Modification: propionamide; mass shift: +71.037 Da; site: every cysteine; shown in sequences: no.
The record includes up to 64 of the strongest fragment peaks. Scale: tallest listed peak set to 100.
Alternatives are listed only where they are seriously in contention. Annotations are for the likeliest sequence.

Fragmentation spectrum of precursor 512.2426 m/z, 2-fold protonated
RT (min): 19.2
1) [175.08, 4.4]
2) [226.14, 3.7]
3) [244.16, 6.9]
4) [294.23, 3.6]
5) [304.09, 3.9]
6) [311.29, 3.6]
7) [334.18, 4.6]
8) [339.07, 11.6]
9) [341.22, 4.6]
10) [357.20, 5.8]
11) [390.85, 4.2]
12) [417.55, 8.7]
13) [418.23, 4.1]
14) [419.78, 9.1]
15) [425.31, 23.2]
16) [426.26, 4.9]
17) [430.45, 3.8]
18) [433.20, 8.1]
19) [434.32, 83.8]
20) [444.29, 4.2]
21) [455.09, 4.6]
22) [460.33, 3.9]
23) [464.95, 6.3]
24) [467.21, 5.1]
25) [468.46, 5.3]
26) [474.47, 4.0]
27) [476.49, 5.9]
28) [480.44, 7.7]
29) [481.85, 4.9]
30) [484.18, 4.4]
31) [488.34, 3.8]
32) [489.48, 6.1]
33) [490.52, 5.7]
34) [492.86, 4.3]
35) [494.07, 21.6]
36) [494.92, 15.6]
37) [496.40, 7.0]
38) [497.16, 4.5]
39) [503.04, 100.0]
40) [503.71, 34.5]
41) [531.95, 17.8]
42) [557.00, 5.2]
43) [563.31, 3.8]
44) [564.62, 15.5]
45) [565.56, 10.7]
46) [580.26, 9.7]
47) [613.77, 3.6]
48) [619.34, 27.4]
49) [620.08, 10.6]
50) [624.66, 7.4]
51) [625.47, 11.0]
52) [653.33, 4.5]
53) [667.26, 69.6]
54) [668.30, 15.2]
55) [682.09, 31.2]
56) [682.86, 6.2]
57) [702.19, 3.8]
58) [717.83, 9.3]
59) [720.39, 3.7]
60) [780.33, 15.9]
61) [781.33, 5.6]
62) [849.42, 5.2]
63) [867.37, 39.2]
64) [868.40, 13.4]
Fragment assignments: 175.08 = y1 +R, 304.09 = y2 +E, 433.20 = y3 +E, 580.26 = y4 +M[+15.9949], 667.26 = y5 +S, 780.33 = y6 +L, 867.37 = y7 +S, 434.32 = y7 2+, 244.16 = b3 +GVS, 357.20 = b4 +L, 444.29 = b5 +S, 720.39 = b7 +M[+15.9949]E, 425.31 = y7-H2O 2+, 226.14 = b3-H2O, 503.04 = precursor-H2O 2+, 668.30 = y5 isotope, 781.33 = y6 isotope, 868.40 = y7 isotope
Best match: GVSLSM[+15.9949]EER
Assignment confidence: confident
Modifications: oxidation on M6 | Chemical formula: C40H70N12O17S | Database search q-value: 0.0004 | Observed mass: 1022.471 Da | Order not shown by the fragments: G1-V2

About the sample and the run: Digestion of the proteins employed trypsin. MS/MS on LTQ Orbitrap Velos, fragmentation by CID. Fragments were measured at unit resolution, so match them within 0.5 m/z.